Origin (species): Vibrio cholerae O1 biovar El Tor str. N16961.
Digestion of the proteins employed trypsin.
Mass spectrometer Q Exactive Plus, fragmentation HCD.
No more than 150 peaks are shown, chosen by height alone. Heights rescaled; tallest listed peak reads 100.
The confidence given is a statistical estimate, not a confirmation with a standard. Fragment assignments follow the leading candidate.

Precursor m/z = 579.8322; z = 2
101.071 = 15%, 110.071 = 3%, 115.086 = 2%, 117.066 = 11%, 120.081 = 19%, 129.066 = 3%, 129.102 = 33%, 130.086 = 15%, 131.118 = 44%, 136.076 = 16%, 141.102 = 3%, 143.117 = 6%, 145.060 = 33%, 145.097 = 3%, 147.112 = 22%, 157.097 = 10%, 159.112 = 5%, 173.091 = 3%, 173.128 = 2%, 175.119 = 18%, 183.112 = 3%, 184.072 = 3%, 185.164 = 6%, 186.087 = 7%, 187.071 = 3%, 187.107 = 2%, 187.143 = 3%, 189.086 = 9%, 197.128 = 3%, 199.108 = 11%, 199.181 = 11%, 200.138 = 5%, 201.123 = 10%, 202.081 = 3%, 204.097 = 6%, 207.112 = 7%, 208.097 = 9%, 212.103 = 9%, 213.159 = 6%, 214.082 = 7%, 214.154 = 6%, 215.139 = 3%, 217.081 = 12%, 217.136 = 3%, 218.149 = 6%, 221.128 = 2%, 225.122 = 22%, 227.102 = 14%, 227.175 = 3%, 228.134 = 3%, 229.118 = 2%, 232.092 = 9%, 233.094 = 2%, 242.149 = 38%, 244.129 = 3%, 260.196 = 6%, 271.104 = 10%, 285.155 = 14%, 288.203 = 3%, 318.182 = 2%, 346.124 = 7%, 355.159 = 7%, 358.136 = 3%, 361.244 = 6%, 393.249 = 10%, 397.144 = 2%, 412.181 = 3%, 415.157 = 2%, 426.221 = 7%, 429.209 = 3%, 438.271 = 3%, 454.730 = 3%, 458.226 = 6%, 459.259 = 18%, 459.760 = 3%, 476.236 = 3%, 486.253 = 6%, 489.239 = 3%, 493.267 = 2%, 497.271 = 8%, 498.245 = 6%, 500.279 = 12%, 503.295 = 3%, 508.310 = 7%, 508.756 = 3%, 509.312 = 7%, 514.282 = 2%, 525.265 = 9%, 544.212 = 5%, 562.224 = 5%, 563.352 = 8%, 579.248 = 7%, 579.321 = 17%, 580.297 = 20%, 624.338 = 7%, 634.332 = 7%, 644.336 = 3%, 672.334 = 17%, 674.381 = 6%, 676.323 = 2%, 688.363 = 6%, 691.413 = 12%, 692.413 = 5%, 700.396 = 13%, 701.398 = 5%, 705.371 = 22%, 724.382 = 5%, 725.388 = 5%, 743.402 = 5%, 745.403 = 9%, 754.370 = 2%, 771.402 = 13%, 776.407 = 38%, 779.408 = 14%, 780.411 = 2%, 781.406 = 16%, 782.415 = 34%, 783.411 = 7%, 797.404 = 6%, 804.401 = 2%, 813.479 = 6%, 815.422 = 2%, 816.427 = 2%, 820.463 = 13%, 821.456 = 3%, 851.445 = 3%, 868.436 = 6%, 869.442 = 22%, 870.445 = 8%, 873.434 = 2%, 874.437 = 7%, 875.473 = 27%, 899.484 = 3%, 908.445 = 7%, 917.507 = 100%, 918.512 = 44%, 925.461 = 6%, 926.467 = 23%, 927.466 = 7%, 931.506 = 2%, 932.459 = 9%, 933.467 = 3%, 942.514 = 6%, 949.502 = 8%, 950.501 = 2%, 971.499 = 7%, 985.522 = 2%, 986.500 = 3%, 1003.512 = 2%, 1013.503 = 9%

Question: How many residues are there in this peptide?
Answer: Residues: 10.

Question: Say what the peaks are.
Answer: 147.112 = y1+ +K, 393.249 = y3+ +FV, 563.352 = y5+ +GL, 691.413 = y6+ +Q, 917.507 = y8+ +PE, 459.259 = y8++, 242.149 = b2+ +LQ, 129.102 = y1-H2O+, 130.086 = y1-NH3+, 674.381 = y6-NH3+, 514.282 = y9-H2O++, 225.122 = b2-NH3+, 214.154 = a2+, 318.182 = GLF internal, 355.159 = QPE internal, 412.181 = PEQG internal, 525.265 = PEQGL internal, 672.334 = PEQGLF internal, 101.071 = immonium Q, 120.081 = immonium F, 459.760 = y8++ isotope, 692.413 = y6+ isotope, 918.512 = y8+ isotope

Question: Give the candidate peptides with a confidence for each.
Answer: LQPEQGLFVK
Estimated confidence: 0.99

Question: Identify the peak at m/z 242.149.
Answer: At m/z 242.149: b2+, corresponding to the first 2 residues (LQ), charge 1+.

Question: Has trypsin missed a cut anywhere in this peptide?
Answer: Missed cleavages: none.

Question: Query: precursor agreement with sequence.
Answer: Taking 579.8295 as the calculated m/z, the error equals +4.6 ppm.

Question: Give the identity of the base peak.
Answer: The signal at m/z 917.507 is annotated y8+: the last 8 residues (PEQGLFVK), charge 1+.